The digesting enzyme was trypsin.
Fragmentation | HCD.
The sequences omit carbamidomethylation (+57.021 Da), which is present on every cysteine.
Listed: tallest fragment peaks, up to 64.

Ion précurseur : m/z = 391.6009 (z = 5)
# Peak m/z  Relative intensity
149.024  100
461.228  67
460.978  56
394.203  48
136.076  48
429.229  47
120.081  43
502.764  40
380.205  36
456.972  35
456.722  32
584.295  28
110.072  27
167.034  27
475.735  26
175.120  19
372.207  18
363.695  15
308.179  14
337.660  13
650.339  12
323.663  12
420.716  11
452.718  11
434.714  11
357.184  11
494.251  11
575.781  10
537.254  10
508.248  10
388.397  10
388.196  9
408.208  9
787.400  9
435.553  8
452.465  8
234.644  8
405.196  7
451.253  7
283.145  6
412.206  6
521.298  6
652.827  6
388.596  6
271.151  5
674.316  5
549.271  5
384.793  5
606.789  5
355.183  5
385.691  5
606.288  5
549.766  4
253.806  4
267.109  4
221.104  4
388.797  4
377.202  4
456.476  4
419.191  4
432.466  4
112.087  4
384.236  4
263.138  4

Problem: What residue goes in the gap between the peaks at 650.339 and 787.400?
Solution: A gap of 137.061 fits histidine (H), residue mass 137.059.

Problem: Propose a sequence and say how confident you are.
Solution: INRHEHYFNQFHRR
Confidence: confident, 99%

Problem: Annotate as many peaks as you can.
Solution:
* 110.072 = H immonium
* 112.087 = R-17 immonium
* 120.081 = F immonium
* 136.076 = Y immonium
* 175.120 = y1
* 234.644 = y3^2
* 263.138 = b6^3
* 267.109 = internal HE
* 271.151 = internal NR
* 308.179 = y4^2
* 363.695 = y5-17^2
* 372.207 = y5^2
* 384.236 = b3
* 385.691 = b6-17^2
* 388.196 = precursor-17^5
* 388.397 = precursor-17^5+i
* 388.596 = precursor-17^5+2i
* 388.797 = precursor-17^5+3i
* 394.203 = b6^2
* 408.208 = internal NRH
* 420.716 = y6-17^2
* 429.229 = y6^2
* 435.553 = y9^3
* 451.253 = y3-17
* 475.735 = b7^2
* 494.251 = y7-17^2
* 502.764 = y7^2
* 521.298 = b4
* 537.254 = internal NRHE
* 549.271 = b8^2
* 575.781 = y8-17^2
* 584.295 = y8^2
* 606.288 = b9^2
* 606.789 = b9^2+i
* 650.339 = b5
* 652.827 = y9^2
* 787.400 = b6

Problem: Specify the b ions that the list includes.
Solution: b3, b4, b5, b6, b7, b8 and b9.

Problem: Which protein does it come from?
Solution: Calreticulin-3 (CALR3, Q96L12), residues 368 to 381.

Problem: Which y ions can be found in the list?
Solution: y1, y3, y4, y5, y6, y7, y8 and y9.

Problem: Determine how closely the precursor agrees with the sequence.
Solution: The mass error is +3.2 ppm, as the calculated m/z is 391.5997.